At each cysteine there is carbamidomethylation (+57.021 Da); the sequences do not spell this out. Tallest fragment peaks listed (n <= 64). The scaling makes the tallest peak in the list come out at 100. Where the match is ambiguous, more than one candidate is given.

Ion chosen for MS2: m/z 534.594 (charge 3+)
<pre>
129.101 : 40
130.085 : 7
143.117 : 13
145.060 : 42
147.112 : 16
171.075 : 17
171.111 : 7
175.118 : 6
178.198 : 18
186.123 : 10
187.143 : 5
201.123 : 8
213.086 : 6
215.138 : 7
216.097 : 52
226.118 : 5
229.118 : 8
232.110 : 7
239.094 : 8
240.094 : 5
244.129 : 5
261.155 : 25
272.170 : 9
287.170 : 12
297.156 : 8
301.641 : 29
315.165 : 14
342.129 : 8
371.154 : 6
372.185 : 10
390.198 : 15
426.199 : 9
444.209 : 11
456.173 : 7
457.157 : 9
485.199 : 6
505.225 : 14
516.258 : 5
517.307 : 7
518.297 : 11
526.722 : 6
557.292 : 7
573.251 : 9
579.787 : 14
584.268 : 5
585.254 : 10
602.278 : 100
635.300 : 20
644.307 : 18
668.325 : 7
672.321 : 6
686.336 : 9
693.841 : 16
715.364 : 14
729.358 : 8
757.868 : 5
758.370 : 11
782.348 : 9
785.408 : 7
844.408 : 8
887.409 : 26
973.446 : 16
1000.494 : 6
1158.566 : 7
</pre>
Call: SGAVEGKEELPDENK
Est. probability: 99%
Mods: none
Elemental formula: C66H108N18O28
Calculated monoisotopic mass: 1600.7580 Da
Share of listed intensity explained: 78%
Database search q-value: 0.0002
Source protein: Caveolae-associated protein 2 (CAVIN2, O95810)
Residues: 177-191
Species: Homo sapiens
Cleavage: one end was not made by the enzyme
Residues whose order the peaks leave open: G6-K7
Interpreted peaks:
y1-18 129.101
y1-17 130.085
internal AV-28 143.117
b2 145.060
y1 147.112
internal AV 171.111
internal GK 186.123
internal VE-28 201.123
internal PD 213.086
b3 216.097
internal VE 229.118
y2-17 244.129
y2 261.155
a4 287.170
b4-18 297.156
y5(2+) 301.641
b4 315.165
internal PDE 342.129
y3-18 372.185
y3 390.198
b5-18 426.199
b5 444.209
internal PDEN 456.173
y4 505.225
y10(2+) 579.787
y5-18 584.268
y5-17 585.254
y5 602.278
y11-18(2+) 635.300
y11(2+) 644.307
y12(2+) 693.841
y6 715.364
y13(2+) 729.358
y14(2+) 757.868
b8 758.370
y7 844.408
b9 887.409
y8 973.446
b10 1000.494
y10 1158.566

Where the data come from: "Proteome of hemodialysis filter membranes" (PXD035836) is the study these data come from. Species of origin: Homo sapiens. The sample: material: hemodialysis membrane eluate; clinical group: end stage renal disease; treatment: hemodialysis; extract: chaotropic buffer elution; method: Orbitrap Fusion Lumos. Proteolysis: trypsin. The peptide ions were fragmented by HCD.